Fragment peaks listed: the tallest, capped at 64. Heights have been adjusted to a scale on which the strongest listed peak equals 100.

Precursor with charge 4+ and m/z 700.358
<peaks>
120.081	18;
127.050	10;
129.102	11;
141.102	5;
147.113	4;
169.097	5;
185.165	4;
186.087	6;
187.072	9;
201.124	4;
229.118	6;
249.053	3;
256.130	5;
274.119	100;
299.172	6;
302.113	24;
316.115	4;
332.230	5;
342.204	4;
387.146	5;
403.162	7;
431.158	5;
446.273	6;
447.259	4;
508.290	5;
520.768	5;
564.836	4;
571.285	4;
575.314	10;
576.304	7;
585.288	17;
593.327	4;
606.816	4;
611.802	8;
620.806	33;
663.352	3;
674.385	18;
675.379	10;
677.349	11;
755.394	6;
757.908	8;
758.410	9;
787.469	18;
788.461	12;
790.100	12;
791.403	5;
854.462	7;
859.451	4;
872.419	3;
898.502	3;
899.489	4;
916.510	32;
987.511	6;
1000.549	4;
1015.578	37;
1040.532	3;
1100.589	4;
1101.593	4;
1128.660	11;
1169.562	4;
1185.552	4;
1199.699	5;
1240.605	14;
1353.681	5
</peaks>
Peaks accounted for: y1 147.113, y3 332.230, y4 446.273, y5 575.314, y6 674.385, y7 787.469, y8 916.510, y9 1015.578, y9++ 508.290, y10 1128.660, y10++ 564.836, y11 1199.699, y14++ 757.908, y20++ 1100.589, y22+++ 790.100, b3 302.113, b4 431.158, b11 1185.552, y1-H2O 129.102, y8-H2O 898.502, y8-NH3 899.489, a2 127.050, a3 274.119, a4 403.162, int. PA-CO 141.102, int. PA 169.097, int. GE 187.072, int. SL 201.124, int. EV 229.118, int. PAS 256.130, int. GEE 316.115, int. IVE 342.204, F immonium 120.081, y14++ 13C 758.410
Likeliest peptide: N[Ammonia-loss]GFEPASLKEEVGEEAIVELVENGKK, 70%
Precursor neutral mass: 2797.403 Da

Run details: Experimental condition: strain: H9c2. Protein digestion was performed with trypsin. Acquired with HCD fragmentation.